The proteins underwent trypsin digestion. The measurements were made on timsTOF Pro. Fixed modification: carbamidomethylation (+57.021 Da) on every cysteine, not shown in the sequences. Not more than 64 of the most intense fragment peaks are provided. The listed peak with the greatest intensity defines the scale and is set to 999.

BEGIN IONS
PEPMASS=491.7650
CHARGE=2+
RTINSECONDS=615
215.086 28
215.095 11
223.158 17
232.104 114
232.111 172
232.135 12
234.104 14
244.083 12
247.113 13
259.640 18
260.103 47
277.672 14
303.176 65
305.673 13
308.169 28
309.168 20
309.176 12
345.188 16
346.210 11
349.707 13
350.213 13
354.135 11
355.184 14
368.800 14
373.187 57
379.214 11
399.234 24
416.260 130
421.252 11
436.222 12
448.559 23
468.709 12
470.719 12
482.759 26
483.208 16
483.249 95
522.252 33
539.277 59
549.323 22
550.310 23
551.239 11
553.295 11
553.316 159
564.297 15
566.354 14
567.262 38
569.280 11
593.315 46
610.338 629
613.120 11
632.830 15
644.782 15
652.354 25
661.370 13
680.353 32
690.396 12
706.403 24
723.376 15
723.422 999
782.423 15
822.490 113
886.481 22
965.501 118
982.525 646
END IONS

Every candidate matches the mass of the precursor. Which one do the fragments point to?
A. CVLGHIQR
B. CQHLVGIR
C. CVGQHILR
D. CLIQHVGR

Selected: A, CVLGHIQR. Compare the matched b and y ions: 11 for A, 1 for B, 3 for C and 1 for D.

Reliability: confident, 99%
Fragment ions: y6 at 723.422, precursor at 982.525, y5 at 610.338, a2 at 232.111, y4 at 553.316, y3 at 416.260, y7 at 822.490, precursor-NH3(2+) at 483.249, y2 at 303.176, b3 at 373.187, b2 at 260.103, y5-NH3 at 593.315, b5 at 567.262, b6 at 680.353, int(LGH) at 308.169, precursor-H2O(2+) at 482.759, a6 at 652.354, y6-NH3 at 706.403, y3-NH3 at 399.234, a3 at 345.188, b3-H2O at 355.184, y5(2+) at 305.673, int(LGHI) at 421.252